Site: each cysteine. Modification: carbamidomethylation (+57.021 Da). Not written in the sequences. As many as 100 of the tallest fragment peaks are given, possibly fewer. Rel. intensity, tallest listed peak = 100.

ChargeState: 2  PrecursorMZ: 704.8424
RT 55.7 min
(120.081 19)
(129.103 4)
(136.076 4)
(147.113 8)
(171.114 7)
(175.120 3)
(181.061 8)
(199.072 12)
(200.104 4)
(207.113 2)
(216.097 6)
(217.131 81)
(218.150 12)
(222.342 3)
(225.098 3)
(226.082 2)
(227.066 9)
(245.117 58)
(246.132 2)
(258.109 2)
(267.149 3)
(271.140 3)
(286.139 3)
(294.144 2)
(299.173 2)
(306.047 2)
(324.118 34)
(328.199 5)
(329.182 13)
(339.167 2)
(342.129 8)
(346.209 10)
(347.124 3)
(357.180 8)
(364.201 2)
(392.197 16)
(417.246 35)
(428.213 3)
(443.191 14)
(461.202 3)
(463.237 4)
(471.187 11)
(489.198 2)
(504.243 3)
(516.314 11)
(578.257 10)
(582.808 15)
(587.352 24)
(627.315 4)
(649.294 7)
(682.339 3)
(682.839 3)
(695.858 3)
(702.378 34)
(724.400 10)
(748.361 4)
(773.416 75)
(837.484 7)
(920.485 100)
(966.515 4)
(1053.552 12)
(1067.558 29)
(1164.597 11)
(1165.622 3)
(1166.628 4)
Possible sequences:
* EDPFFADAVAQAK [99%]
Molecular formula: C64H93N15O21
Theoretical neutral mass: 1407.6670 Da
Explained intensity: 65%
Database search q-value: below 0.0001
Protein match: Nitrous-oxide reductase (nosZ, Q576Z2)
Position in protein: 512-524
Organism: Brucella abortus
Precursor neutral mass: 1407.670 Da
Order not fixed by the main ion series: E1-D2
Peak identities: immonium F = 120.081, y1-H2O = 129.103, y1 = 147.113, internal AV = 171.114, internal AQ = 200.104, y2 = 218.150, b2-H2O = 227.066, internal ADA = 258.109, internal AQA = 271.140, internal DAV = 286.139, internal VAQ = 299.173, b3-H2O = 324.118, y3-H2O = 328.199, y3-NH3 = 329.182, b3 = 342.129, y3 = 346.209, internal ADAV = 357.180, internal PFF = 392.197, y4 = 417.246, a4 = 461.202, internal PFFA = 463.237, b4-H2O = 471.187, b4 = 489.198, y5 = 516.314, y11++ = 582.808, y6 = 587.352, internal PFFADA = 649.294, y7 = 702.378, y8 = 773.416, y9 = 920.485, y10 = 1067.558, y11 = 1164.597

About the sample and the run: This one is from Brucella abortus. Recorded for this sample: strain: 104-M; material: cells. Digest: trypsin. The experiment used Q Exactive as its mass spectrometer.